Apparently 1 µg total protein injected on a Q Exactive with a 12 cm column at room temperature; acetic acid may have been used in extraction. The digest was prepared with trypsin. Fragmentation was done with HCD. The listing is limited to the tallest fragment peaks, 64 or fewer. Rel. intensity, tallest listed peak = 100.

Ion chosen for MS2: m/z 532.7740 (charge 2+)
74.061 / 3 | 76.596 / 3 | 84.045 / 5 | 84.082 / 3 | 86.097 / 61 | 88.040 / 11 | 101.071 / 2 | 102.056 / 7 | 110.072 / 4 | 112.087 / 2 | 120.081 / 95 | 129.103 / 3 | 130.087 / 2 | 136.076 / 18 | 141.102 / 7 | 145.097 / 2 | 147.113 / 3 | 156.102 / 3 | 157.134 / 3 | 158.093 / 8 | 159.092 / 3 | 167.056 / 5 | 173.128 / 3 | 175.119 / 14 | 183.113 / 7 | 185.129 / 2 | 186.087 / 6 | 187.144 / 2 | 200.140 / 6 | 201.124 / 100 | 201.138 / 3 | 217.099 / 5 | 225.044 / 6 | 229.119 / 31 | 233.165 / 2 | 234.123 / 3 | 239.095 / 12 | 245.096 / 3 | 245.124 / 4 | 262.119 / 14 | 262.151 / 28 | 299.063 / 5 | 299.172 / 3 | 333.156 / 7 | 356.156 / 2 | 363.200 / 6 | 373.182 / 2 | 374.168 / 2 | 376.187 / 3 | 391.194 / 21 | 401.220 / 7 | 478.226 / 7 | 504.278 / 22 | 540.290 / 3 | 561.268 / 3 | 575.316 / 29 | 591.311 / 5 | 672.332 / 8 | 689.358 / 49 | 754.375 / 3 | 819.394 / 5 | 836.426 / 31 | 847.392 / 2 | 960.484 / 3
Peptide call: DLFNAIESR
Chance of being right: 99%
Close rivals: n/a
Modified residues: none
Mass error: +3.4 ppm
Intensity explained: 79%
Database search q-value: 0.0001
Residues the ladder does not order: D1-L2
Ions assigned: 84.045: imm(E-H2O), 86.097: imm(L/I), 88.040: a1, 102.056: imm(E), 112.087: imm(R-NH3), 120.081: imm(F), 157.134: int(AI-CO), 158.093: y1-NH3, 175.119: y1, 185.129: int(AI), 186.087: int(NA), 201.124: a2, 229.119: b2, 234.123: int(FN-CO), 245.124: y2-NH3, 262.119: int(FN), 262.151: y2, 299.172: int(NAI), 333.156: int(FNA), 373.182: y3-H2O, 374.168: y3-NH3, 376.187: b3, 391.194: y3, 504.278: y4, 561.268: b5, 575.316: y5, 672.332: y6-NH3, 689.358: y6, 819.394: y7-NH3, 836.426: y7